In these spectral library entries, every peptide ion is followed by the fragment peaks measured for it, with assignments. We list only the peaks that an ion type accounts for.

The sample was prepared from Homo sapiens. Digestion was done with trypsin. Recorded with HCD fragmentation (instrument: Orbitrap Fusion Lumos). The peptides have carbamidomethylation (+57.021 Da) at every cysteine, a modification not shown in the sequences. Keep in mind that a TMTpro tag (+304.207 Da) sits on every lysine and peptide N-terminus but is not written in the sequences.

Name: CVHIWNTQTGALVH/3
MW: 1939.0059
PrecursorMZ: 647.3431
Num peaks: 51
110.07 595 imm H
156.08 999 y1
159.09 63 imm W
230.11 53 internal-TQ
237.13 54 y2-18
242.15 21 internal-GAL
255.15 190 y2
301.13 24 internal-WN
343.20 37 internal-TGAL
351.19 874 b3^2+
368.23 62 y3
402.18 28 internal-WNT
407.73 197 b4^2+
439.27 27 y4
462.23 22 y9-17^2+
465.25 191 b1
496.29 52 y5
500.77 81 b5^2+
536.32 80 a2
557.79 244 b6^2+
564.31 496 b2
597.34 65 y6
599.31 115 b7-18^2+
608.32 150 b7^2+
663.34 76 b8-18^2+
672.35 157 b8^2+
673.38 75 a3
701.37 391 b3
708.37 24 y7-17
713.87 120 b9-18^2+
722.87 58 b9^2+
742.38 181 b10-18^2+
751.38 287 b10^2+
777.89 49 b11-18^2+
778.39 107 b11-17^2+
786.46 39 a4
786.90 272 b11^2+
814.46 222 b4
826.44 60 y8
834.93 21 b12-17^2+
843.44 29 b12^2+
922.47 22 y9-18
923.46 28 y9-17
940.48 90 y9
1000.53 84 b5
1108.55 20 y10-18
1109.54 38 y10-17
1114.58 51 b6
1126.56 127 y10
1215.63 21 b7
1239.65 23 y11
P(correct): 99%

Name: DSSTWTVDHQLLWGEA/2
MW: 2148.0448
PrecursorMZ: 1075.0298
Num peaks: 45
110.07 145 imm H
159.09 68 imm W
201.09 15 y2-18
305.21 15 intact tag
316.15 16 internal-TVD
355.23 37 internal-QLL
373.15 26 internal-WGE
379.21 37 internal-HQL
381.15 65 internal-DHQ
420.24 105 b1
462.20 25 y4
480.22 15 internal-VDHQ
492.29 31 internal-HQLL
494.24 43 internal-DHQL
507.27 30 b2
594.31 44 b3
667.32 229 b9^2+
667.82 273 b9^2+ isotope
695.35 98 b4
722.35 77 b10-18^2+
722.85 95 b10-18^2+ isotope
731.35 694 b10^2+
731.85 999 b10^2+ isotope
778.89 42 b11-18^2+
787.89 406 b11^2+
788.39 749 b11^2+ isotope
835.42 28 b12-18^2+
835.93 32 b12-17^2+
844.44 140 b12^2+
853.44 37 a5
863.42 22 b5-18
881.43 106 b5
953.48 27 y8
954.49 37 a6
964.47 62 b6-18
982.48 111 b6
1063.54 72 b7-18
1066.53 20 parent-17^2+
1081.55 96 b7
1196.58 401 b8
1305.64 16 a9
1306.65 17 a9 isotope
1333.64 64 b9
1461.70 19 b10
1462.70 30 b10 isotope
P(correct): 99%

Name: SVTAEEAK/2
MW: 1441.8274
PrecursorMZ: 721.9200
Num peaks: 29
305.21 371 intact tag
364.25 61 a1
392.25 707 b1
451.32 882 y1
463.32 190 a2
473.30 158 b2-18
491.32 507 b2
505.33 39 y2-17
522.36 782 y2
564.37 43 a3
574.35 90 b3-18
592.36 528 b3
633.39 85 y3-18
635.40 130 a4
645.39 87 b4-18
651.40 472 y3
663.40 473 b4
712.92 413 parent-18^2+
762.43 57 y4-18
764.45 66 a5
780.44 519 y4
792.44 757 b5
851.48 490 y5
893.49 66 a6
921.48 999 b6
952.53 704 y6
974.50 62 b7-18
992.52 720 b7
1051.59 371 y7
P(correct): 99%

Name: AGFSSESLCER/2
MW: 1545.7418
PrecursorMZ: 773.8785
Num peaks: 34
158.09 70 y1-17
175.12 862 y1
287.13 131 y2-17
304.16 185 y2
305.21 259 intact tag
348.26 324 a1
376.25 677 b1
433.27 276 b2
447.17 391 y3-17
464.19 133 y3
552.35 96 a3
560.25 65 y4-17
577.28 111 y4
580.34 208 b3
646.30 50 y5-18
664.31 779 y5
667.37 266 b4
736.40 91 b5-18
754.41 215 b5
764.87 430 parent-18^2+
793.35 126 y6
855.45 118 a6
865.44 67 b6-18
880.38 189 y7
883.45 516 b6
942.48 69 a7
952.47 298 b7-18
967.41 491 y8
970.48 533 b7
1055.57 103 a8
1065.55 147 b8-18
1083.56 279 b8
1114.48 224 y9
1171.50 999 y10
P(correct): 99%

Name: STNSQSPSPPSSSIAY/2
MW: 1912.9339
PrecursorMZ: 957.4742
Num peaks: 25
182.08 49 y1
253.12 96 y2
254.15 87 internal-SIA-18
264.13 104 internal-PSP-18
272.16 48 internal-SIA
282.14 221 internal-PSP
305.21 54 intact tag
369.18 127 internal-SPSP
392.25 111 b1
456.21 88 internal-PPSSS
493.29 50 b2
569.29 107 internal-PPSSSI
607.34 155 b3
694.37 167 b4
724.35 48 y7
794.43 93 a5
821.40 626 y8
822.42 656 b5
881.47 91 a6
891.45 160 b6-18
909.46 930 b6
1065.55 188 a8
1075.53 270 b8-18
1093.54 975 b8
1094.55 999 b8 isotope
P(correct): 99%